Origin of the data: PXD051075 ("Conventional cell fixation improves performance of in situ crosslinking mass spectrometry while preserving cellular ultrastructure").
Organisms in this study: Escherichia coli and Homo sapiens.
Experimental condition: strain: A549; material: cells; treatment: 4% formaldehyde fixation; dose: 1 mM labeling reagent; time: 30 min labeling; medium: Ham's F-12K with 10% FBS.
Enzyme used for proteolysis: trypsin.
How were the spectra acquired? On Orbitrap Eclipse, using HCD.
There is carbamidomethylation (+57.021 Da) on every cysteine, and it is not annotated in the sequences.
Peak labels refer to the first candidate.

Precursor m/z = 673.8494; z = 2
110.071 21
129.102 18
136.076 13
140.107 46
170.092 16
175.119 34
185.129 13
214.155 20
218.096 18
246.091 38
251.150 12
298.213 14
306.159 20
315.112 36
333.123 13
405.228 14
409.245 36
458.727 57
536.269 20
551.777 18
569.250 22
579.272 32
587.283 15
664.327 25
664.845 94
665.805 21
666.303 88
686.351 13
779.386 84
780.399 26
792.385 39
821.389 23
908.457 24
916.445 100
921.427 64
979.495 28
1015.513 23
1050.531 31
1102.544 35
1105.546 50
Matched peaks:
175.12,y1
214.16,a2
306.16,y2
405.23,y3
409.25,b3-NH3
536.27,y4
664.33,y5
664.85,p-H2O^2
792.39,y6
921.43,y7
1105.55,y8
Possible sequences:
1. QLK(prop)EQQMVMR (90%)
Formula: C56H99N17O17S2 | Mass error: -0.3 ppm | Explained intensity: 32% | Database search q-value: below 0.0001